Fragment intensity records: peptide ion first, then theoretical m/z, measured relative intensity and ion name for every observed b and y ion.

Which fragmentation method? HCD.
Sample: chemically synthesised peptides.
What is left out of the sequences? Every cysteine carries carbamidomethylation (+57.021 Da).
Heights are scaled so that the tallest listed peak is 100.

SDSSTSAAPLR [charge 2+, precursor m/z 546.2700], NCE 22
m/z 175.119 rel 5.8 ion y1
m/z 203.066 rel 47.9 ion b2
m/z 288.203 rel 1.8 ion y2
m/z 290.098 rel 31.8 ion b3
m/z 307.685 rel 0.4 ion y6^2
m/z 358.208 rel 6.2 ion y7^2
m/z 377.130 rel 14.0 ion b4
m/z 385.256 rel 90.7 ion y3
m/z 401.725 rel 2.0 ion y8^2
m/z 445.241 rel 22.4 ion y9^2
m/z 456.293 rel 85.0 ion y4
m/z 478.178 rel 16.1 ion b5
m/z 502.754 rel 2.8 ion y10^2
m/z 527.330 rel 72.3 ion y5
m/z 565.210 rel 11.4 ion b6
m/z 614.362 rel 100.0 ion y6
m/z 636.247 rel 13.3 ion b7
m/z 707.284 rel 15.7 ion b8
m/z 715.410 rel 51.4 ion y7
m/z 802.442 rel 25.2 ion y8
m/z 804.337 rel 0.4 ion b9
m/z 889.474 rel 28.1 ion y9
m/z 917.421 rel 1.3 ion b10
m/z 1004.501 rel 0.5 ion y10

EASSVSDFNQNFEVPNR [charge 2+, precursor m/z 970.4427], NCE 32
m/z 175.119 rel 7.7 ion y1
m/z 201.087 rel 4.9 ion b2
m/z 288.119 rel 3.3 ion b3
m/z 289.162 rel 2.3 ion y2
m/z 375.151 rel 2.7 ion b4
m/z 386.215 rel 100.0 ion y3
m/z 474.219 rel 1.9 ion b5
m/z 485.283 rel 21.5 ion y4
m/z 561.251 rel 0.6 ion b6
m/z 614.326 rel 10.4 ion y5
m/z 632.807 rel 0.2 ion y10^2
m/z 676.278 rel 1.1 ion b7
m/z 761.394 rel 8.3 ion y6
m/z 823.347 rel 0.6 ion b8
m/z 875.437 rel 10.8 ion y7
m/z 937.390 rel 0.6 ion b9
m/z 1003.496 rel 7.1 ion y8
m/z 1065.448 rel 0.9 ion b10
m/z 1117.538 rel 14.9 ion y9
m/z 1179.491 rel 0.3 ion b11
m/z 1264.607 rel 12.2 ion y10
m/z 1326.560 rel 0.4 ion b12
m/z 1379.634 rel 10.3 ion y11
m/z 1455.602 rel 0.3 ion b13
m/z 1466.666 rel 29.9 ion y12
m/z 1565.734 rel 3.5 ion y13
m/z 1652.766 rel 1.7 ion y14
m/z 1739.798 rel 0.8 ion y15

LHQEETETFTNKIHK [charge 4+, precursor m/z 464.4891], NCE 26
m/z 147.113 rel 16.0 ion y1
m/z 251.150 rel 37.6 ion b2
m/z 254.629 rel 7.3 ion b4^2
m/z 284.172 rel 11.9 ion y2
m/z 319.151 rel 15.2 ion b5^2
m/z 320.200 rel 1.3 ion y5^2
m/z 330.191 rel 4.9 ion y8^3
m/z 369.674 rel 12.3 ion b6^2
m/z 370.724 rel 10.9 ion y6^2
m/z 379.209 rel 18.8 ion b3
m/z 397.256 rel 5.5 ion y3
m/z 406.887 rel 8.4 ion y10^3
m/z 444.259 rel 33.3 ion y7^2
m/z 494.782 rel 100.0 ion y8^2
m/z 508.251 rel 47.9 ion b4
m/z 525.351 rel 3.5 ion y4
m/z 559.304 rel 60.2 ion y9^2
m/z 570.281 rel 6.0 ion b14^3
m/z 609.828 rel 77.4 ion y10^2
m/z 637.294 rel 36.8 ion b5
m/z 639.394 rel 6.1 ion y5
m/z 674.349 rel 7.4 ion y11^2
m/z 738.342 rel 10.4 ion b6
m/z 740.441 rel 18.3 ion y6
m/z 867.384 rel 2.2 ion b7
m/z 887.510 rel 6.2 ion y7
m/z 988.557 rel 5.2 ion y8

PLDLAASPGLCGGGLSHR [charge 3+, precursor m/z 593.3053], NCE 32
m/z 175.119 rel 38.4 ion y1
m/z 200.109 rel 4.7 ion y3^2
m/z 211.144 rel 37.6 ion b2
m/z 285.161 rel 5.6 ion y5^2
m/z 312.178 rel 10.5 ion y2
m/z 313.672 rel 5.1 ion y6^2
m/z 326.171 rel 63.8 ion b3
m/z 342.183 rel 7.7 ion y7^2
m/z 399.210 rel 23.7 ion y3
m/z 422.198 rel 33.3 ion y8^2
m/z 439.255 rel 19.4 ion b4
m/z 478.740 rel 7.7 ion y9^2
m/z 507.251 rel 5.8 ion y10^2
m/z 510.292 rel 21.5 ion b5
m/z 512.294 rel 7.8 ion y4
m/z 555.777 rel 99.7 ion y11^2
m/z 569.315 rel 20.7 ion y5
m/z 581.329 rel 20.7 ion b6
m/z 599.293 rel 32.9 ion y12^2
m/z 626.337 rel 26.5 ion y6
m/z 634.812 rel 5.9 ion y13^2
m/z 668.361 rel 23.0 ion b7
m/z 670.330 rel 15.9 ion y14^2
m/z 683.358 rel 100.0 ion y7
m/z 726.872 rel 8.1 ion y15^2
m/z 784.386 rel 10.4 ion y16^2
m/z 822.436 rel 25.5 ion b9
m/z 840.928 rel 9.6 ion y17^2
m/z 843.389 rel 72.0 ion y8
m/z 935.520 rel 8.7 ion b10
m/z 956.473 rel 9.4 ion y9
m/z 1013.495 rel 14.2 ion y10
m/z 1110.547 rel 23.3 ion y11
m/z 1197.579 rel 6.8 ion y12

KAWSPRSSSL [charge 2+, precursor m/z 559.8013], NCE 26
m/z 132.102 rel 2.6 ion y1
m/z 200.139 rel 19.9 ion b2
m/z 219.134 rel 2.5 ion y2
m/z 386.219 rel 16.0 ion b3
m/z 450.738 rel 2.7 ion b8^2
m/z 460.235 rel 5.7 ion y8^2
m/z 473.251 rel 7.6 ion b4
m/z 494.254 rel 8.3 ion b9^2
m/z 570.303 rel 1.0 ion b5
m/z 646.352 rel 31.5 ion y6
m/z 726.405 rel 0.8 ion b6
m/z 733.384 rel 45.3 ion y7
m/z 900.469 rel 1.0 ion b8
m/z 919.463 rel 100.0 ion y8
m/z 987.501 rel 2.0 ion b9
m/z 990.500 rel 90.9 ion y9

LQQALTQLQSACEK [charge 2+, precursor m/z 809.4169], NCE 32
m/z 147.113 rel 7.2 ion y1
m/z 242.150 rel 100.0 ion b2
m/z 276.155 rel 9.4 ion y2
m/z 370.208 rel 46.0 ion b3
m/z 436.186 rel 40.5 ion y3
m/z 441.246 rel 35.1 ion b4
m/z 482.232 rel 0.7 ion y8^2
m/z 507.223 rel 26.0 ion y4
m/z 532.756 rel 1.2 ion y9^2
m/z 554.330 rel 8.5 ion b5
m/z 589.298 rel 0.6 ion y10^2
m/z 594.255 rel 66.0 ion y5
m/z 655.377 rel 6.9 ion b6
m/z 688.846 rel 0.5 ion y12^2
m/z 722.314 rel 40.2 ion y6
m/z 783.436 rel 4.6 ion b7
m/z 835.398 rel 50.6 ion y7
m/z 896.520 rel 2.3 ion b8
m/z 963.456 rel 26.9 ion y8
m/z 1024.579 rel 0.6 ion b9
m/z 1064.504 rel 78.8 ion y9
m/z 1177.588 rel 41.4 ion y10
m/z 1248.625 rel 37.7 ion y11
m/z 1376.684 rel 24.3 ion y12

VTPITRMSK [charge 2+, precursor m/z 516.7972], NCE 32
m/z 147.113 rel 2.9 ion y1
m/z 201.123 rel 13.9 ion b2
m/z 234.145 rel 1.4 ion y2
m/z 298.176 rel 0.2 ion b3
m/z 365.185 rel 0.6 ion y3
m/z 368.213 rel 0.9 ion y6^2
m/z 416.739 rel 100.0 ion y7^2
m/z 467.263 rel 10.7 ion y8^2
m/z 521.286 rel 1.1 ion y4
m/z 622.334 rel 16.6 ion y5
m/z 735.418 rel 8.9 ion y6
m/z 799.449 rel 0.2 ion b7
m/z 832.471 rel 40.6 ion y7
m/z 886.482 rel 0.4 ion b8
m/z 933.519 rel 1.0 ion y8

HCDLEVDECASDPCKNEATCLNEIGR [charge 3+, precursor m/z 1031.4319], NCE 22
m/z 298.097 rel 16.7 ion b2
m/z 345.224 rel 4.9 ion y3
m/z 413.124 rel 4.8 ion b3
m/z 526.208 rel 5.7 ion b4
m/z 588.310 rel 3.8 ion y5
m/z 655.250 rel 6.2 ion b5
m/z 754.319 rel 7.6 ion b6
m/z 831.390 rel 100.0 ion y14^2
m/z 861.425 rel 3.5 ion y7
m/z 869.346 rel 8.0 ion b7
m/z 932.420 rel 3.3 ion y16^2
m/z 962.472 rel 6.9 ion y8
m/z 965.872 rel 3.7 ion b16^2
m/z 1033.510 rel 5.5 ion y9
m/z 1047.954 rel 5.5 ion y18^2
m/z 1112.475 rel 14.0 ion y19^2
m/z 1169.989 rel 11.8 ion y20^2
m/z 1219.523 rel 11.6 ion y21^2
m/z 1284.044 rel 5.4 ion y22^2
m/z 1340.586 rel 8.3 ion y23^2
m/z 1398.099 rel 22.2 ion y24^2
m/z 1431.515 rel 29.2 ion b12
m/z 1478.115 rel 9.1 ion y25^2

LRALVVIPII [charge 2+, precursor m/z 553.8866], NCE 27
m/z 132.102 rel 4.0 ion y1
m/z 245.186 rel 2.7 ion y2
m/z 326.729 rel 2.6 ion b6^2
m/z 342.239 rel 40.1 ion y3
m/z 383.271 rel 10.1 ion b7^2
m/z 431.797 rel 8.9 ion b8^2
m/z 455.323 rel 2.2 ion y4
m/z 553.382 rel 5.3 ion b5
m/z 554.391 rel 1.1 ion y5
m/z 652.450 rel 23.2 ion b6
m/z 653.460 rel 6.0 ion y6
m/z 765.535 rel 100.0 ion b7
m/z 766.544 rel 37.7 ion y7
m/z 975.671 rel 9.1 ion b9

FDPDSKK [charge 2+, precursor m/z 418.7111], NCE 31
m/z 147.113 rel 20.7 ion y1
m/z 263.103 rel 27.9 ion b2
m/z 287.663 rel 43.7 ion y5^2
m/z 362.240 rel 18.4 ion y3
m/z 477.267 rel 5.5 ion y4
m/z 574.320 rel 100.0 ion y5
m/z 689.346 rel 8.7 ion y6

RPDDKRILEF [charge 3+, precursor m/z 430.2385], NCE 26
m/z 166.086 rel 32.8 ion y1
m/z 254.161 rel 2.1 ion b2
m/z 295.129 rel 1.6 ion y2
m/z 369.188 rel 18.1 ion b3
m/z 384.709 rel 5.1 ion b6^2
m/z 403.250 rel 11.4 ion y6^2
m/z 441.251 rel 3.7 ion b7^2
m/z 460.764 rel 17.1 ion y7^2
m/z 484.215 rel 18.7 ion b4
m/z 497.793 rel 21.2 ion b8^2
m/z 518.277 rel 0.6 ion y8^2
m/z 562.315 rel 100.0 ion b9^2
m/z 566.803 rel 1.1 ion y9^2
m/z 677.398 rel 1.7 ion y5